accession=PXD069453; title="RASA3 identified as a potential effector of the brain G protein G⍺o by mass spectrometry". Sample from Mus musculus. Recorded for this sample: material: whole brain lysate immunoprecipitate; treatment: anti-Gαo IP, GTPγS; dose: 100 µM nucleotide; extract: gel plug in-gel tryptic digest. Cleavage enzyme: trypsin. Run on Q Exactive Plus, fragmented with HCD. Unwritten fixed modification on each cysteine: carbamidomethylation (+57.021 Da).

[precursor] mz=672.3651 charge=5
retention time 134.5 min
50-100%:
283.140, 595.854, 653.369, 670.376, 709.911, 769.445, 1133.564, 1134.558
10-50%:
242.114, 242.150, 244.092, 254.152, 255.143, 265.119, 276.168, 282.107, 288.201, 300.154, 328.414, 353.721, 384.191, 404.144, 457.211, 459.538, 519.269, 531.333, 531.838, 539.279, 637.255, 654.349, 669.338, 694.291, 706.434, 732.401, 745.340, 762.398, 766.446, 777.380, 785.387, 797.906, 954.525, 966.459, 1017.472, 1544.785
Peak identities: 531.333: y9++, 595.854: y10++, 653.369: y11++, 709.911: y12++, 766.446: y13++, 670.376: b6+, 769.445: b7+, 954.525: b9+, 255.143: y2-NH3+, 242.114: internal SPG, 283.140: internal PGQ, 300.154: internal IGE, 531.838: y9++ 13C
Top hit: KIGELEVGQM(ox)ENISPGQIIDEPIRPVNIPR
P(correct): 0.90
Mass error: +3.8 ppm
Backbone bonds with an ion: 8 of 29
Organism: Mus musculus
Residues the ladder does not order: K1-E6, G8-Q9, M10-Q17, P22-R30